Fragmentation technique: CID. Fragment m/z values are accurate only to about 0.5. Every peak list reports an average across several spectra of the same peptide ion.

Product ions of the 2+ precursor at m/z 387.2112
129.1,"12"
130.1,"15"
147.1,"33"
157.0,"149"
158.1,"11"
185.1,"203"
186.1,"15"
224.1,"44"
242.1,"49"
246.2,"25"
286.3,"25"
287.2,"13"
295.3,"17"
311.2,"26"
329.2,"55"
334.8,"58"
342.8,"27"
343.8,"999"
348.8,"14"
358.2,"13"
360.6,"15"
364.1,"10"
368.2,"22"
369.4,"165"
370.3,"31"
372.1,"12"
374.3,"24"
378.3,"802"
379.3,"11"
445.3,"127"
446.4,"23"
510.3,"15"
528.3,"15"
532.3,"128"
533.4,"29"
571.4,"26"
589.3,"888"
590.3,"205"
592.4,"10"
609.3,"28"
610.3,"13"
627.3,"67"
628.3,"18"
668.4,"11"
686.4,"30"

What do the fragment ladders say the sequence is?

Charge 2+ and m/z 387.2112 put the neutral mass of the precursor at 772.408 Da.

y ladder, starting at 19.018 for water plus a proton, read from the C-terminus:
y1 147.1: +128.1 = K/Q
y2 246.2: +99.1 = V
y3 374.3: +128.1 = K/Q
y4 445.3: +71.0 = A
y5 532.3: +87.0 = S
y6 589.3: +57.0 = G
y7 686.4: +97.1 = P
From: last y ion; to: whole peptide (MH+); difference: 87.0 = S

Start at 1.007 (a proton) and follow the b series from the N-terminus:
b2 185.1: +184.1 = possibly A + L/I, or P + S (order not shown)
b3 242.1: +57.0 = G
b4 329.2: +87.1 = S
b 627.3: +298.1 = unidentified residues
Step from the last b ion to MH+ less water: 128.1 = K/Q

Matched to SPGSAQVK, 772.408 Da calc. The ladders do not distinguish K from Q.

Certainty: secure
Annotated peaks: 147.1 -> y1, 246.2 -> y2, 374.3 -> y3, 445.3 -> y4, 532.3 -> y5, 589.3 -> y6, 686.4 -> y7, 343.8 -> y7++, 185.1 -> b2, 242.1 -> b3, 329.2 -> b4, 627.3 -> b7, 571.4 -> y6-H2O, 224.1 -> b3-H2O, 311.2 -> b4-H2O, 609.3 -> b7-H2O, 157.0 -> a2, 378.3 -> precursor-H2O++, 446.4 -> y4 13C, 533.4 -> y5 13C, 590.3 -> y6 13C, 628.3 -> b7 13C